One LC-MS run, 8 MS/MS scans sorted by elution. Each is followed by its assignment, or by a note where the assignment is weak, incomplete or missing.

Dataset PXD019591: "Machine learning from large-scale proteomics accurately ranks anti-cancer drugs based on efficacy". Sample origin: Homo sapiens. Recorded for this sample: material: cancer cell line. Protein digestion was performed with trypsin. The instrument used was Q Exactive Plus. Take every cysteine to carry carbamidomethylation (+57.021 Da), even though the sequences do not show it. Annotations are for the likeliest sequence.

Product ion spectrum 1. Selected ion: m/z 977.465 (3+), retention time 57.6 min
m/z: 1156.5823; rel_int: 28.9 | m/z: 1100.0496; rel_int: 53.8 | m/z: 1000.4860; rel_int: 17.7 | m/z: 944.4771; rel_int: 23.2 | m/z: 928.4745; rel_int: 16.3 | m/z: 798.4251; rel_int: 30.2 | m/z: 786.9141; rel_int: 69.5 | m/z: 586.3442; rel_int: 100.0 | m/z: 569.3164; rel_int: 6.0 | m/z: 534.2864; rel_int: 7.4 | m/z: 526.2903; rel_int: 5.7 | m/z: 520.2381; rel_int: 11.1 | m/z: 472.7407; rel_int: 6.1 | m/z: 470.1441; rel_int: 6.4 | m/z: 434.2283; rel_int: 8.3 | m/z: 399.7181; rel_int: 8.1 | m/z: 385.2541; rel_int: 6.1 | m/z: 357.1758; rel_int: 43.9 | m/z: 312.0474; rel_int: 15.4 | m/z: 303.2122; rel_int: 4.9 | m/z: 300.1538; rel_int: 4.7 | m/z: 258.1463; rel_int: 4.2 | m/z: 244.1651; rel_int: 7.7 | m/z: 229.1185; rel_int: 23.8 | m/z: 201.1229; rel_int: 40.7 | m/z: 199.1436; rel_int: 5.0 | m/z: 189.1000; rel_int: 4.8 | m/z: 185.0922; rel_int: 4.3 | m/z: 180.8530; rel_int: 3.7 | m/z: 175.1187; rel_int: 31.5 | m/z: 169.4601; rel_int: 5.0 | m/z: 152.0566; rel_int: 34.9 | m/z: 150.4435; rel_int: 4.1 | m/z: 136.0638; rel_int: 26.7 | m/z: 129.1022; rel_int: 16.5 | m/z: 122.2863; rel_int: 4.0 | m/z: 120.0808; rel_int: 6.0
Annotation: 175.1187 is y(1), 303.2122 is y(2), 586.3442 is y(4), 798.4251 is y(6), 399.7181 is y(6)++, 229.1185 is b(2), 357.1758 is b(3), 520.2381 is b(4), 569.3164 is y(4)-NH3, 434.2283 is y(7)-H3PO4++, 534.2864 is y(9)-H3PO4++, 1000.4860 is y(18)-H3PO4++, 201.1229 is a(2), 258.1463 is int. KE
Candidate: DLQYITVSKEELSSGDSLS(+79.97)PDPWKR [medium] / DLQYITVSKEELSSGDS(+79.97)LSPDPWKR [very low]
Too few site-determining ions to place the modification firmly.

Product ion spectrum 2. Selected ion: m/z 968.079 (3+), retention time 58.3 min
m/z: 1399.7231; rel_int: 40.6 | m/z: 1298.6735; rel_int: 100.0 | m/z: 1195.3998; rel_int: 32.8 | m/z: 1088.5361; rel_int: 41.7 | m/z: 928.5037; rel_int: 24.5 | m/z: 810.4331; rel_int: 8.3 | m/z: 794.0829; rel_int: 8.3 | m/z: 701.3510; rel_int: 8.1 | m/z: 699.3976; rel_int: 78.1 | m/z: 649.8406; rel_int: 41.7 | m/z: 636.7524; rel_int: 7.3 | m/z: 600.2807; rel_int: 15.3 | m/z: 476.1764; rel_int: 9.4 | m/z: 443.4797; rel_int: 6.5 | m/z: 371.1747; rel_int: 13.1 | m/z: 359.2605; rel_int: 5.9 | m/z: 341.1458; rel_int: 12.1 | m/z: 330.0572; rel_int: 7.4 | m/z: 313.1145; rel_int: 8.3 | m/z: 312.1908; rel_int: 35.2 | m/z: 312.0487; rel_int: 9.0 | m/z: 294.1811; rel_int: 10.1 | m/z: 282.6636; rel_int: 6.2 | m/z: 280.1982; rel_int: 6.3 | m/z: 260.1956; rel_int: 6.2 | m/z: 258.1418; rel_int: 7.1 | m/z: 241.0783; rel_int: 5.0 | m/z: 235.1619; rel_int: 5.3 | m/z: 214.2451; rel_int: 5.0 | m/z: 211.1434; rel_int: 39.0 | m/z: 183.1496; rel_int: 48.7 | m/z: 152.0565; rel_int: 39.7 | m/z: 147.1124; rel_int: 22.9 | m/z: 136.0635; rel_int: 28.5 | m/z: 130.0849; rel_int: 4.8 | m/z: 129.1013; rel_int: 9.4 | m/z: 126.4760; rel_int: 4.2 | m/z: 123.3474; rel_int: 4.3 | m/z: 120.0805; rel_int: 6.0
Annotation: 147.1124 is y(1), 260.1956 is y(2), 359.2605 is y(3), 699.3976 is y(6), 928.5037 is y(8), 1088.5361 is y(9), 1298.6735 is y(11), 649.8406 is y(11)++, 1399.7231 is y(12), 129.1013 is y(1)-H2O, 130.0849 is y(1)-NH3, 810.4331 is y(7)-NH3, 313.1145 is b(4)-H3PO4, 476.1764 is b(5)-H3PO4, 1195.3998 is b(11)-H3PO4, 183.1496 is int. PI-CO, 211.1434 is int. PI, 294.1811 is int. PIT-H2O, 312.1908 is int. PIT, 341.1458 is int. QPD, 371.1747 is int. PLC, 600.2807 is int. PLCTQ
Candidate: AS(+79.97)GDYDNDCTNPITPLCTQPDQVIK [medium] / ASGDYDNDCT(+79.97)NPITPLCTQPDQVIK [very low]
Too few site-determining ions to place the modification firmly.

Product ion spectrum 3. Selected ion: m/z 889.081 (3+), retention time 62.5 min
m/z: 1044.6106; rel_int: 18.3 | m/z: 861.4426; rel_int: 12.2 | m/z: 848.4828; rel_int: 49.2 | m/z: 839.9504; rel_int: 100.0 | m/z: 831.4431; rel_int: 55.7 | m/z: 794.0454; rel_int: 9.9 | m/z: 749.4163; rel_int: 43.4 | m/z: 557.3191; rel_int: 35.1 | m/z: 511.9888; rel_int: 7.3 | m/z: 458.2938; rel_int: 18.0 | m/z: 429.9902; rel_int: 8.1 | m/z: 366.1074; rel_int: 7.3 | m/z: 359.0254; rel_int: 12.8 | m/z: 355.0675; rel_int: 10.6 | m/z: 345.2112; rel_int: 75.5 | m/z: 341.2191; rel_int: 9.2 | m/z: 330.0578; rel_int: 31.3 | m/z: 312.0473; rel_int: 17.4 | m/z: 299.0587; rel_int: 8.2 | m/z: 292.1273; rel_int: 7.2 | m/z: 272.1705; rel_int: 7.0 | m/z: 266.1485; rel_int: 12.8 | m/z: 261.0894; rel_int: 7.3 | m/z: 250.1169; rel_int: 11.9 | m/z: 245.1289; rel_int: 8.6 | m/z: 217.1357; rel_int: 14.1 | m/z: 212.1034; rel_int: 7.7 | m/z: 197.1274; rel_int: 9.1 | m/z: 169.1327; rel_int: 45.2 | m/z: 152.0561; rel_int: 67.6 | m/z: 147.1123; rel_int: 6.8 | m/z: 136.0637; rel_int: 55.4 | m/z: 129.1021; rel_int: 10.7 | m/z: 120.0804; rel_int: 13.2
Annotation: 147.1123 is y(1), 345.2112 is y(3), 458.2938 is y(4), 749.4163 is y(6), 848.4828 is y(7), 1044.6106 is y(9), 245.1289 is b(2), 129.1021 is y(1)-H2O, 557.3191 is y(10)-H3PO4++, 217.1357 is a(2), 292.1273 is int. GFS, 120.0804 is immonium F
Candidate: LMETSMGFSSNAPTS(+79.97)PVVYQLPTK [medium] / LMETSMGFSSNAPT(+79.97)SPVVYQLPTK [very low]
Too few site-determining ions to place the modification firmly.

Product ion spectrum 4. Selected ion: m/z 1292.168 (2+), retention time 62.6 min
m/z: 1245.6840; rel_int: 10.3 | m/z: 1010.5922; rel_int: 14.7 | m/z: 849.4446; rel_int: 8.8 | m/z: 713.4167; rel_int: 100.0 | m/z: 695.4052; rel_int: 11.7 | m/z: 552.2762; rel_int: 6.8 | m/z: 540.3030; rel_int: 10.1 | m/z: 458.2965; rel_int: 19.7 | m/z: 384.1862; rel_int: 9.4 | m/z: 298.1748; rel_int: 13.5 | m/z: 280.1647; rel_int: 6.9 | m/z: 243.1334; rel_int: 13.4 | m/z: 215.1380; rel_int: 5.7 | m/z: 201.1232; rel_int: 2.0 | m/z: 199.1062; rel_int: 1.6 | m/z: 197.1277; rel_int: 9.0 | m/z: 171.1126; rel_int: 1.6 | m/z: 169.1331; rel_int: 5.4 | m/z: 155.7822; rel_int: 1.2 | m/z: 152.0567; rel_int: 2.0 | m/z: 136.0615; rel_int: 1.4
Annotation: 458.2965 is y(4), 713.4167 is y(7), 1010.5922 is y(10), 243.1334 is b(2), 695.4052 is y(7)-H2O, 215.1380 is a(2), 169.1331 is int. PV-CO, 171.1126 is int. TP-CO, 197.1277 is int. PV, 199.1062 is int. TP, 201.1232 is int. VT, 280.1647 is int. PVT-H2O, 298.1748 is int. PVT, 384.1862 is int. PTGQ
Candidate: IEIPVTPTGQSVPSS(+79.97)PSIPGTPTLK [very low] / IEIPVTPTGQS(+79.97)VPSSPSIPGTPTLK [very low] / IEIPVT(+79.97)PTGQSVPSSPSIPGTPTLK [very low] / IEIPVTPTGQSVPS(+79.97)SPSIPGTPTLK [very low]
Too few site-determining ions to place the modification firmly.

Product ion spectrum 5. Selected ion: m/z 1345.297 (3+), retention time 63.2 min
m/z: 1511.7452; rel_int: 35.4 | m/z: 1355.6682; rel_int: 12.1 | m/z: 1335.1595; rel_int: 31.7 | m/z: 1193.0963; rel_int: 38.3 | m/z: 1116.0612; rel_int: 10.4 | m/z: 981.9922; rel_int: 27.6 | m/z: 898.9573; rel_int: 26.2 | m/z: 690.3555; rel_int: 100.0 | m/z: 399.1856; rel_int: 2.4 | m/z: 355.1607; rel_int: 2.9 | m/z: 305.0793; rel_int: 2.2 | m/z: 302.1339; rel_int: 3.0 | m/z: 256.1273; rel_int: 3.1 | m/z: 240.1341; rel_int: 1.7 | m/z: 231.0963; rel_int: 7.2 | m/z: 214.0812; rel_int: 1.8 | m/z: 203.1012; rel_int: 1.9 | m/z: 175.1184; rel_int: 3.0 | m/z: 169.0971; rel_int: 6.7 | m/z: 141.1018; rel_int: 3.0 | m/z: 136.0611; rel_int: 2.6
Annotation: 175.1184 is y(1), 690.3555 is y(6), 1355.6682 is y(12), 898.9573 is y(16)++, 231.0963 is b(2), 302.1339 is b(3), 399.1856 is b(4), 981.9922 is y(18)-H3PO4++, 1335.1595 is y(25)-H3PO4++, 203.1012 is a(2), 141.1018 is int. AP-CO, 169.0971 is int. AP, 240.1341 is int. APA, 256.1273 is int. PAS, 355.1607 is int. PQE
Candidate: TEAPAPASSTPQEPWPGPTAPS(+79.97)PTSRPPWAVDPAFAER [fairly high]
Matched intensity: 72%

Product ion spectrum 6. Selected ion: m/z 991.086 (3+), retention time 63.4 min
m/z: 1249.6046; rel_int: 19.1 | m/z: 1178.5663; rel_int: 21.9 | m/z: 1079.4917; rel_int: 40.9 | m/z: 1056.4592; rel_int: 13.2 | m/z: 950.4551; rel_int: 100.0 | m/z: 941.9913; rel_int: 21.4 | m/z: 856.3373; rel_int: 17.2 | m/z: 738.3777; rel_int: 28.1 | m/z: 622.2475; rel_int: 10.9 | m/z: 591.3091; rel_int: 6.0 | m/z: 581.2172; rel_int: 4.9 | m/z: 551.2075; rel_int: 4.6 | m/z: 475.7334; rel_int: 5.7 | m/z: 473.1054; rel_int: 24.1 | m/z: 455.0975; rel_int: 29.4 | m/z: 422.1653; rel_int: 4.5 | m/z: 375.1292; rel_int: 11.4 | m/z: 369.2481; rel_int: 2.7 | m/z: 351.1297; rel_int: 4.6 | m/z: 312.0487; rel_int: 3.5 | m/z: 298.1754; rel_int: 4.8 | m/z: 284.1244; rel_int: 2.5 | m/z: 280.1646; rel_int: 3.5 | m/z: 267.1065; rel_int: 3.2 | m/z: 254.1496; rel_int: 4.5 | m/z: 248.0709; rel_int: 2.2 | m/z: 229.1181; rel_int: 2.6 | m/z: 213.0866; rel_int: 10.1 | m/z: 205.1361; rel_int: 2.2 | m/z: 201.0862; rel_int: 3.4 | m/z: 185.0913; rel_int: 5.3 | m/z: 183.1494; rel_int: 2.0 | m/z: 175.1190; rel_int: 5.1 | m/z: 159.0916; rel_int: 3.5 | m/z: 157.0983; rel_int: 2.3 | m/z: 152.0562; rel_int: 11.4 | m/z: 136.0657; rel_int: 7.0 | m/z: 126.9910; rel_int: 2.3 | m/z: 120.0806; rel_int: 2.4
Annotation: 175.1190 is y(1), 591.3091 is y(5), 738.3777 is y(6), 950.4551 is y(8), 475.7334 is y(8)++, 1079.4917 is y(9), 1178.5663 is y(10), 1249.6046 is y(11), 267.1065 is b(2), 856.3373 is b(7), 1056.4592 is b(9), 581.2172 is b(5)-H2O, 185.0913 is int. PD-CO, 201.0862 is int. AE, 213.0866 is int. PD, 229.1181 is int. VE, 284.1244 is int. PDA, 120.0806 is immonium F, 159.0916 is immonium W
Candidate: EHNSMWASLSS(+79.97)PDAEAVEPDFSSIER [medium] / EHNSMWASLS(+79.97)SPDAEAVEPDFSSIER [very low]
Too few site-determining ions to place the modification firmly.

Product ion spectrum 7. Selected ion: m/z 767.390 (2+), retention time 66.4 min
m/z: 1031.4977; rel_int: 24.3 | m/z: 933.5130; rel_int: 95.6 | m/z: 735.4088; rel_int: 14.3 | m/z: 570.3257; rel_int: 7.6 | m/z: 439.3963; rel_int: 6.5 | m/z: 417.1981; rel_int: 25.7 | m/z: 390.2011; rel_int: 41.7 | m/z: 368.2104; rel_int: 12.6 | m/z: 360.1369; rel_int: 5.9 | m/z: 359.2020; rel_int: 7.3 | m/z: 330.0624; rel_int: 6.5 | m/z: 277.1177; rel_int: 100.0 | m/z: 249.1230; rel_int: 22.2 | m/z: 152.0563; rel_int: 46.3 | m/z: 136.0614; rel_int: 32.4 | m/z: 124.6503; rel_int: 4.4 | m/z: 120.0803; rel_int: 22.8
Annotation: 359.2020 is y(3), 417.1981 is y(7)++, 1031.4977 is y(9), 277.1177 is b(2), 390.2011 is b(3), 735.4088 is y(7)-H3PO4, 368.2104 is y(7)-H3PO4++, 933.5130 is y(9)-H3PO4, 249.1230 is a(2), 120.0803 is immonium F
Candidate: FELLPTPPLS(+79.97)PSR [fairly high]
Matched intensity: 77%

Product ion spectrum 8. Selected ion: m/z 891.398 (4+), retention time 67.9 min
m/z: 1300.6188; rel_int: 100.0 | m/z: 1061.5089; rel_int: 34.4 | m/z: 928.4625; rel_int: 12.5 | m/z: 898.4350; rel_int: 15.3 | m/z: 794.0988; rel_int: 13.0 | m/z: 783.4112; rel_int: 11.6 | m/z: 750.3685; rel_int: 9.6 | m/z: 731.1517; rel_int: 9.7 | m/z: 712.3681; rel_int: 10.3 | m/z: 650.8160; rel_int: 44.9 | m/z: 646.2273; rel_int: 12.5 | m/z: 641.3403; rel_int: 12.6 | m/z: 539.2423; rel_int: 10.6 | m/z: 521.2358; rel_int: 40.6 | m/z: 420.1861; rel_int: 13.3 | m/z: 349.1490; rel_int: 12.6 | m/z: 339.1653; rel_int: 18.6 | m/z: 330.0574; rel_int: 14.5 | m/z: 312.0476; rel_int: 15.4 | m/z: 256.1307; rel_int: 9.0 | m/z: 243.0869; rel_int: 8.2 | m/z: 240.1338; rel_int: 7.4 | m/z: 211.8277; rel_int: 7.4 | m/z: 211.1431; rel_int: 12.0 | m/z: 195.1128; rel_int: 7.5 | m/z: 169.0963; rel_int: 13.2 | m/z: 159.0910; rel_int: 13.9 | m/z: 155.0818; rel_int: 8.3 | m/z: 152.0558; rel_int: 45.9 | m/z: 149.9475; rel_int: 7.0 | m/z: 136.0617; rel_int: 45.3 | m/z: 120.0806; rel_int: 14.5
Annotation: 641.3403 is y(5), 712.3681 is y(6), 783.4112 is y(7), 898.4350 is y(8), 1061.5089 is y(9), 1300.6188 is y(12), 650.8160 is y(12)++, 750.3685 is y(15)++, 539.2423 is b(6)-H3PO4, 155.0818 is int. PG, 169.0963 is int. AP, 211.1431 is int. PI, 240.1338 is int. AAP, 256.1307 is int. APS, 120.0806 is immonium F, 159.0910 is immonium W
Candidate: (+42.01)-SAPSAT(+79.97)PIFAPGENCSPAWGAAPAAYDAADTHLR [very low] / (+42.01)-SAPSATPIFAPGENCS(+79.97)PAWGAAPAAYDAADTHLR [very low] / (+42.01)-SAPS(+79.97)ATPIFAPGENCSPAWGAAPAAYDAADTHLR [very low] / (+42.01)-S(+79.97)APSATPIFAPGENCSPAWGAAPAAYDAADTHLR [very low]
Too few site-determining ions to place the modification firmly.